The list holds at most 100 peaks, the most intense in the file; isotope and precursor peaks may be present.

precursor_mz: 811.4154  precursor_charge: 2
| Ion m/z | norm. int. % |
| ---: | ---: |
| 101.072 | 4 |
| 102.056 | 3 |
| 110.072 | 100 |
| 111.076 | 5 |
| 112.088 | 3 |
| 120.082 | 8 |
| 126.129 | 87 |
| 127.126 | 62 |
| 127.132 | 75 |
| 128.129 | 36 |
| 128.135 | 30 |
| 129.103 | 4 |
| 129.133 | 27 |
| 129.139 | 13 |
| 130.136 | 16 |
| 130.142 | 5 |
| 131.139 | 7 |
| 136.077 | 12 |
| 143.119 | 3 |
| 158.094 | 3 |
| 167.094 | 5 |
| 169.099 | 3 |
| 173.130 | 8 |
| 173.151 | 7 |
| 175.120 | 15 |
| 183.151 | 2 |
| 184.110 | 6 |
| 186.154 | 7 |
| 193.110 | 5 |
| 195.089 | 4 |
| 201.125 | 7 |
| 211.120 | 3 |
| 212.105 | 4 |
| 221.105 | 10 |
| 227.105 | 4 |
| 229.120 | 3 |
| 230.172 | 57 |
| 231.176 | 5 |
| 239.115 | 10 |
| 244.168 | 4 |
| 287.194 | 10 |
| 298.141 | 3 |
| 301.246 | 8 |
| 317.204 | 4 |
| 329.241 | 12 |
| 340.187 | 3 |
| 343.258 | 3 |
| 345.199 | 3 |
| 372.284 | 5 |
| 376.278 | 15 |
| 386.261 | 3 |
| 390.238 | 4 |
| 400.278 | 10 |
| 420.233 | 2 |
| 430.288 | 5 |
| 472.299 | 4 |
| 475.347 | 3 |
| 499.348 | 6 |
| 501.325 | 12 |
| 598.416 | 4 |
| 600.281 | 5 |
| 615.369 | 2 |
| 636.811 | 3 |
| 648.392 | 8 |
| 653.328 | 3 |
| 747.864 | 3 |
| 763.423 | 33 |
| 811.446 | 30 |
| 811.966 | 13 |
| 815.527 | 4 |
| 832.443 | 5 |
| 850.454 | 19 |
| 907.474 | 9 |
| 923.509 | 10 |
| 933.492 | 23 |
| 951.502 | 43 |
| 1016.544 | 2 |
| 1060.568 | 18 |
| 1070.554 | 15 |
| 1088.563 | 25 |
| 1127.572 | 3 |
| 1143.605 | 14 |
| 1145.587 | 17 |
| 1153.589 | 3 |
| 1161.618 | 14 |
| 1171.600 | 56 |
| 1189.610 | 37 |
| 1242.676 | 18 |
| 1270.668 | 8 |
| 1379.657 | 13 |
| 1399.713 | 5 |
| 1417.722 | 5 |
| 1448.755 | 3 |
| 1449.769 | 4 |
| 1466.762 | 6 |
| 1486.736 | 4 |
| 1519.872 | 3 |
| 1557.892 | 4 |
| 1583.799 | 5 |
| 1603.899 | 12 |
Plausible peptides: {"[TMT6plex]-VTAFDSTHTVESV": 0.99}
Molecular formula: C68[13C]4H113N16[15N]O25 | Precursor mass error: -2.2 ppm | Cleavages seen: 10 of 12 | Measured neutral mass: 1620.816 Da | Order not fixed by the main ion series: V10-E11, S12-V13
Peak identities: 102.056 E immonium, 110.072 H immonium, 111.076 H immonium isotope, 120.082 F immonium, 126.129 reporter, 127.126 reporter, 127.132 reporter, 128.129 reporter, 128.135 reporter, 129.133 reporter, 129.139 reporter, 130.136 reporter, 130.142 reporter, 131.139 reporter, 173.130 internal TV-CO, 201.125 internal TV, 211.120 internal TH-CO, 221.105 internal TH-H2O, 229.120 internal VE, 230.172 cleaved tag, 231.176 cleaved tag isotope, 239.115 internal TH, 301.246 a1, 329.241 b1, 430.288 b2, 501.325 b3, 648.392 b4, 653.328 y6-H2O, 763.423 b5, 832.443 b6-H2O, 850.454 b6, 923.509 a7, 933.492 b7-H2O, 951.502 b7, 1060.568 a8, 1070.554 b8-H2O, 1088.563 b8, 1161.618 a9, 1171.600 b9-H2O, 1189.610 b9, 1270.668 b10-H2O, 1399.713 b11-H2O, 1417.722 b11, 1486.736 b12-H2O

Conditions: This one is from Cupriavidus necator H16. The sample: strain: H16; material: cells. The sample was digested using trypsin. Source instrument: Q Exactive. Processing: isotope clusters collapsed and converted to charge 1; other peaks left as measured.